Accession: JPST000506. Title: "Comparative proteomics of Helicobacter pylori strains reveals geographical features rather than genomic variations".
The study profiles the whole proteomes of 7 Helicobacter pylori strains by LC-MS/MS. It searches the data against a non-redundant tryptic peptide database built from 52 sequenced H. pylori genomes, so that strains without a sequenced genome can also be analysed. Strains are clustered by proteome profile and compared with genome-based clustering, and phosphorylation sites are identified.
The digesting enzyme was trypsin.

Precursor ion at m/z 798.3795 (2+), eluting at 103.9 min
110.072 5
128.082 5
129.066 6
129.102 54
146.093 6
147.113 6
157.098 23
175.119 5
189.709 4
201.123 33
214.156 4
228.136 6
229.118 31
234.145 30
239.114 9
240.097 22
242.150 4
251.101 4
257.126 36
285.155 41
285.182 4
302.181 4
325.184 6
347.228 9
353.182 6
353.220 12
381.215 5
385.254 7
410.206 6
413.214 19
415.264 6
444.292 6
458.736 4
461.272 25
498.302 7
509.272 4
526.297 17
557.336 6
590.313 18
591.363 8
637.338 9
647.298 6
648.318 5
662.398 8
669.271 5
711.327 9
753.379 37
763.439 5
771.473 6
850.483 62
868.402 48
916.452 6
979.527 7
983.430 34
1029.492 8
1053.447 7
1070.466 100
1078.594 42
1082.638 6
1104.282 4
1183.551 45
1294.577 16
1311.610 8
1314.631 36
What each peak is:
  129.102 a2
  147.113 y1
  157.098 b2
  234.145 y2
  285.155 b3
  347.228 y3
  461.272 y4
  509.272 b5-H2O
  590.313 y5
  647.298 y11-H2O 2+
  711.327 b7-H2O
  753.379 y6
  1294.577 y11-NH3
  1311.610 y11
Sequence: GVQELSDNYENLSK
Confidence: 0.98
Mods: none
Elemental formula: C67H106N18O27
Share of listed intensity explained: 28%
Backbone bonds with an ion: 8 of 13
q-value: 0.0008
Protein's organism: Helicobacter pylori
Neutral mass: 1594.744 Da